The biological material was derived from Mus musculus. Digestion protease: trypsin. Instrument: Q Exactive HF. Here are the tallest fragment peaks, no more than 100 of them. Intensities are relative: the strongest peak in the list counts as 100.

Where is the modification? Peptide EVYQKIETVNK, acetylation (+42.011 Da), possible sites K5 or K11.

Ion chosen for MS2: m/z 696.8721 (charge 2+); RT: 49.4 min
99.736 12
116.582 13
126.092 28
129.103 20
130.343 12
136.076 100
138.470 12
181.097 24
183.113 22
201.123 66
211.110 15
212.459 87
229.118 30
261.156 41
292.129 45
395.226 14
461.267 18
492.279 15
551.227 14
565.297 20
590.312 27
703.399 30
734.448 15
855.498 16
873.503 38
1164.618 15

The position is K5, as in EVYQK(ac)IETVNK. When tested against y(2) at 261.156, y(5) at 590.312 and y(6) at 703.399, the placement at K5 holds and the placement at K11 does not.

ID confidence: 99%
Assignments:
126.092  imm. K(ac)-NH3
129.103  y(1)-H2O
136.076  imm. Y
201.123  a(2)
211.110  b(2)-H2O
229.118  b(2)
261.156  y(2)
292.129  internal YQ
461.267  y(4)
492.279  y(8)-H2O²⁺
590.312  y(5)
703.399  y(6)
855.498  y(7)-H2O
873.503  y(7)
1164.618  y(9)